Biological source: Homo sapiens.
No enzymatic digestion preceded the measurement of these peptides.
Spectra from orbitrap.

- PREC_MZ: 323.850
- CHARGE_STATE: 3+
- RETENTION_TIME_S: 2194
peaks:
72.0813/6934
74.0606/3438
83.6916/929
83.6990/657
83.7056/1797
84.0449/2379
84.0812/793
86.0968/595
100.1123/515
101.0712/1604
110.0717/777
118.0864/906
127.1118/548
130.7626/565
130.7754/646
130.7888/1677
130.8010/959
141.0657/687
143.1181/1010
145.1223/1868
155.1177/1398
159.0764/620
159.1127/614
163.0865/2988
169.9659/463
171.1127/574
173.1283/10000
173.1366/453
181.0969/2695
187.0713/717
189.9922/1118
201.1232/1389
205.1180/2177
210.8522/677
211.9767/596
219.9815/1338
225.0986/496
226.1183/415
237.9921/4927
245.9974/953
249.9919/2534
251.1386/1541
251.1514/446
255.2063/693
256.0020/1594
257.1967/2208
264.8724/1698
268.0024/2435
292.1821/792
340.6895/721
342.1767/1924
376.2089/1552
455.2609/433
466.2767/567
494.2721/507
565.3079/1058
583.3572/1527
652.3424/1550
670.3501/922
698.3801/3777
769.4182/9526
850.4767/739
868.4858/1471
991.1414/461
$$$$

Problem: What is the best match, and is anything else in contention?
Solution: TVADKIHSV (high, 99%)

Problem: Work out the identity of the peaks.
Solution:
y1 118.0864
y2 205.1180
y3 342.1767
y4 455.2609
y5 583.3572
y5++ 292.1821
y6 698.3801
y7 769.4182
y8 868.4858
b2 201.1232
y6-H2O++ 340.6895
y7-H2O++ 376.2089
y8-H2O 850.4767
a1 74.0606
a2 173.1283
int. VA-CO 143.1181
int. AD-CO 159.0764
int. VA 171.1127
int. AD 187.0713
int. HS 225.0986
int. IH 251.1514
int. KIHS 466.2767
int. DKIH 494.2721
imm V 72.0813
imm K-NH3 84.0812
imm L/I 86.0968
imm H 110.0717

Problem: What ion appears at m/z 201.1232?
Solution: The annotation at m/z 201.1232 is b2, which stands for the first 2 residues (TV), charge 1+.